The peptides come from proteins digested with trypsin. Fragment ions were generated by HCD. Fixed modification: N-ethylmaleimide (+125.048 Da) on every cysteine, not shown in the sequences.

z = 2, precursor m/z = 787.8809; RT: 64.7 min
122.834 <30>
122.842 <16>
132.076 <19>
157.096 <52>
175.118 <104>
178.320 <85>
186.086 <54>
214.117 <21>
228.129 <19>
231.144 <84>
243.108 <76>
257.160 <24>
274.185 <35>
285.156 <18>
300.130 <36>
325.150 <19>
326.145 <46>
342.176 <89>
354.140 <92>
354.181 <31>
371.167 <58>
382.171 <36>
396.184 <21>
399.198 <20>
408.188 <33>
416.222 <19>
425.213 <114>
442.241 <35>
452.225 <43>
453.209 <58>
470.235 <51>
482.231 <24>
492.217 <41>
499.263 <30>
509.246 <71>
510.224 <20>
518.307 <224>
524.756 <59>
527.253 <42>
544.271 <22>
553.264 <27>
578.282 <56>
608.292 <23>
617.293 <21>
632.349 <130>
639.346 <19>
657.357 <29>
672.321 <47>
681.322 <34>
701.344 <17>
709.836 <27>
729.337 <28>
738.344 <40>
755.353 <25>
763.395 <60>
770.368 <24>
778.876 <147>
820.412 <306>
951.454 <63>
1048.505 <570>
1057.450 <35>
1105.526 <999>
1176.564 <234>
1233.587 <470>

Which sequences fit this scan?
VGGQGAGPMGMNPFVR
Reliability: 99%
Alternatives: nothing close

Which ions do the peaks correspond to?
157.096 (b2); 175.118 (y1); 186.086 (int. GQ); 214.117 (b3); 243.108 (int. GGQ); 257.160 (y2-NH3); 274.185 (y2); 300.130 (int. GGQG); 325.150 (b4-NH3); 342.176 (b4); 382.171 (b5-NH3); 399.198 (b5); 442.241 (a6); 452.225 (b6-H2O); 453.209 (b6-NH3); 470.235 (b6); 499.263 (a7); 509.246 (b7-H2O); 510.224 (b7-NH3); 518.307 (y4); 524.756 (y9(2+)); 527.253 (b7); 553.264 (y10(2+)); 617.293 (y12(2+)); 632.349 (y5); 681.322 (y13(2+)); 709.836 (y14(2+)); 738.344 (y15(2+)); 755.353 (b9); 763.395 (y6); 778.876 (precursor-H2O(2+)); 820.412 (y7); 951.454 (y8); 1048.505 (y9); 1057.450 (b12); 1105.526 (y10); 1176.564 (y11); 1233.587 (y12)

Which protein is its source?
BY PROTMAP: gi|647401354|emb|CDR47528.1| RHTO0S14e04896g1_1 [Rhodosporidium toruloides] (FGENESH: predicted gene_2.699, A0A0K3C7H8, Rhodotorula toruloides), residues 276 to 291.